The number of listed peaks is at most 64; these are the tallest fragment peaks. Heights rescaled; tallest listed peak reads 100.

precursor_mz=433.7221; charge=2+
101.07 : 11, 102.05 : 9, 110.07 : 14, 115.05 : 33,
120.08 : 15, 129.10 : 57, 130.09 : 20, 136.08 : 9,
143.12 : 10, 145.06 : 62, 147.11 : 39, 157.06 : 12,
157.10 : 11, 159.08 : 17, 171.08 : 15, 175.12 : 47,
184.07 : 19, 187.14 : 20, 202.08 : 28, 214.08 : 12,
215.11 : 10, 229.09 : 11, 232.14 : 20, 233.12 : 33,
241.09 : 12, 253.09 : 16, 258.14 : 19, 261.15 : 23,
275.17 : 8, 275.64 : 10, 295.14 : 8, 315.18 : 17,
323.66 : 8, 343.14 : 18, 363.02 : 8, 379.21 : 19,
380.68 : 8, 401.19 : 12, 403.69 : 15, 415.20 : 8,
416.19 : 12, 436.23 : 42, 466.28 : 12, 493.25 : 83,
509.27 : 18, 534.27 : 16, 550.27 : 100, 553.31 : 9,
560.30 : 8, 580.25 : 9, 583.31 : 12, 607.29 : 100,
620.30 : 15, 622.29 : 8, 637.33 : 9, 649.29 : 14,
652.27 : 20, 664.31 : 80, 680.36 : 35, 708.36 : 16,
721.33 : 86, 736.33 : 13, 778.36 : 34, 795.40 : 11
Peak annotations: 101.07 Imm-Q | 120.08 Imm-F | 129.10 y1-18 | 130.09 y1-17 | 147.11 y1 | 159.08 b2 | 258.14 y2-17 | 275.17 y2 | 509.27 y4 | 620.30 y5-17 | 637.33 y5 | 708.36 y6 | 795.40 y7
Proposed sequence: ASAQSFQK
Confidence in the match: 0.90
Mods: none
Formula: C37H59N11O13
Error: +0.3 ppm
Matched intensity: 17%
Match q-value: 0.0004
Stretches of unproven order: S5-F6

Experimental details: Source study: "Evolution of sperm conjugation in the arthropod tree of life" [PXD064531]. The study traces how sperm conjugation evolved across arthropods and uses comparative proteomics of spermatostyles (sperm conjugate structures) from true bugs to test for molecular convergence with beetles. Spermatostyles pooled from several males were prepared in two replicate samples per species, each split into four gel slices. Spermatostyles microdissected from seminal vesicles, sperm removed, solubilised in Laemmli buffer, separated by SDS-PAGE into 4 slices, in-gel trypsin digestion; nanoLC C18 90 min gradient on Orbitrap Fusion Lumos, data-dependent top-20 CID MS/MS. Recorded for this sample: organism: Cuerna striata; material: spermatostyles (pooled from several males); extract: SDS-PAGE gel slice, in-gel tryptic digest; fraction: gel slice 4. Enzymatic digestion was performed using trypsin. Mass spectrometer used: Orbitrap Fusion Lumos.